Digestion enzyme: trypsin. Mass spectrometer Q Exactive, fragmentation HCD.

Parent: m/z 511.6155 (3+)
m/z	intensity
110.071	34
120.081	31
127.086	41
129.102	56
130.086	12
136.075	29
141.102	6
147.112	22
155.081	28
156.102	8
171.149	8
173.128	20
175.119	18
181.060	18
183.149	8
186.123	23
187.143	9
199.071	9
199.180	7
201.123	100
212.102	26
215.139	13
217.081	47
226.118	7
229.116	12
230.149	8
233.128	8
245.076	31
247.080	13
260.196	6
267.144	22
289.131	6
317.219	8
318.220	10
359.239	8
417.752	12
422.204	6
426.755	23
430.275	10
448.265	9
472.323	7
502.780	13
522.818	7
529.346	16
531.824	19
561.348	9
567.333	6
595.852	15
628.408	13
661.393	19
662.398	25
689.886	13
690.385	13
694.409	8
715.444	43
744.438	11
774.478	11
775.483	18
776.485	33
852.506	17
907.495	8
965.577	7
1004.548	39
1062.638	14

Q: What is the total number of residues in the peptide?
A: 16 residues in total.

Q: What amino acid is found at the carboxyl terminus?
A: Arginine [R].

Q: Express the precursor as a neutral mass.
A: That works out to 1531.825 Da: (m/z − 1.00728) × 3.

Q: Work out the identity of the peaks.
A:
- 110.071: Imm-H
- 127.086: a(2)
- 155.081: b(2)
- 175.119: y(1)
- 212.102: b(3)
- 226.118: internal-GAP
- 417.752: y(8)-H2O++
- 426.755: y(8)++
- 430.275: y(4)
- 522.818: y(10)-H2O++
- 529.346: y(5)
- 531.824: y(10)++
- 595.852: y(12)++
- 628.408: y(6)
- 689.886: y(14)++
- 690.385: y(14)++ M+1
- 715.444: y(7)
- 852.506: y(8)
- 965.577: y(9)
- 1062.638: y(10)

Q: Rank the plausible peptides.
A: GPGMGAPLHSVVIAAR
Assignment confidence: 99%
Other possibilities: none

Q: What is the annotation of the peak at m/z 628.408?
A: The identity of the m/z 628.408 peak is y(6): the last 6 residues (VVIAAR), charge 1+.

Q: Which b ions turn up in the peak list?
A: b2 and b3.

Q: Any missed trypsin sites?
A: No site was missed.

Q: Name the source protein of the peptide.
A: tRNA N6-adenosine threonylcarbamoyltransferase (KAE1, P36132), residues 111 to 126.